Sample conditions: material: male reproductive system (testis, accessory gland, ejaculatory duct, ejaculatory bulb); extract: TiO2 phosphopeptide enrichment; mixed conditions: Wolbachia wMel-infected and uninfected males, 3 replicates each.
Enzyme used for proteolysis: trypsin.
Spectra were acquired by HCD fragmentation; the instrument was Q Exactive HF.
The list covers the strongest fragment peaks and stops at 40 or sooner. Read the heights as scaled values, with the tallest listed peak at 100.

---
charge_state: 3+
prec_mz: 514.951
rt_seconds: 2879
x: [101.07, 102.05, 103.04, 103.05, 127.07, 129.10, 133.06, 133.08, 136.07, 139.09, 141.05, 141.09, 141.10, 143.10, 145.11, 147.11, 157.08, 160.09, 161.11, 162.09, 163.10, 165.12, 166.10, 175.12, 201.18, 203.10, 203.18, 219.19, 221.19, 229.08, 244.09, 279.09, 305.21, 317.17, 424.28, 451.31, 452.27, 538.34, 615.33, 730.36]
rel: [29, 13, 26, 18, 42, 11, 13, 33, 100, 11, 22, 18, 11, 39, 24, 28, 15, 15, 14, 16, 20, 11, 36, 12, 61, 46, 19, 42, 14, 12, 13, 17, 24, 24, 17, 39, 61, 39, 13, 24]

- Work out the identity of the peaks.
  immonium Q	101.07
immonium Y	136.07
a1	424.28
y1	451.31
y2	538.34
b3	730.36

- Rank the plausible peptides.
  (itraq8)-FYDQFSK(itraq8), probability 85% / something unlisted, probability 15%

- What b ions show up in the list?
  b3.

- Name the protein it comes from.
  Heat shock protein 83 (Hsp83, P02828), residues 422 to 428.